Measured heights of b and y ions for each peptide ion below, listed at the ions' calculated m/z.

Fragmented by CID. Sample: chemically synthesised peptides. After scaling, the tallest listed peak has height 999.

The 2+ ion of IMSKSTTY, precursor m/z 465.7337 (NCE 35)
182.081	100	y1
245.132	260	b2
283.129	20	y2
332.164	20	b3
375.197	20	b7^2
409.192	20	y7^2
599.304	30	y5
648.339	20	b6
686.336	999	y6
749.386	130	b7
817.376	100	y7

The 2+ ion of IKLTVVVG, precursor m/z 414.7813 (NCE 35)
175.108	240	y2
242.186	90	b2
274.176	70	y3
327.731	60	b6^2
355.270	30	b3
373.245	90	y4
377.265	999	b7^2
456.318	120	b4
474.292	20	y5
555.386	140	b5
587.376	110	y6
654.455	839	b6
715.471	20	y7
753.523	30	b7

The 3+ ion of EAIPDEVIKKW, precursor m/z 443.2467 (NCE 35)
459.258	20	y7^2
507.785	999	y8^2
564.327	10	y9^2

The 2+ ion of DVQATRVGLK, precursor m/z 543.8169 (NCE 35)
215.103	120	b2
260.197	40	y2
317.218	90	y3
343.161	120	b3
372.740	30	y7^2
414.198	80	b4
416.287	160	y4
436.769	749	y8^2
470.764	20	b9^2
486.303	999	y9^2
515.246	90	b5
572.388	140	y5
671.347	170	b6
673.436	430	y6
744.473	839	y7
770.416	120	b7
827.437	140	b8
872.531	380	y8
940.521	360	b9

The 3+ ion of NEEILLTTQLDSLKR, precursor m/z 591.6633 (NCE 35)
244.093	164	b2
373.135	149	b3
480.777	119	y8^2
486.219	119	b4
503.330	30	y4
531.301	149	y9^2
599.304	15	b5
618.357	30	y5
644.385	477	y11^2
700.927	760	y12^2
712.388	15	b6
731.441	15	y6
765.448	999	y13^2
829.970	75	y14^2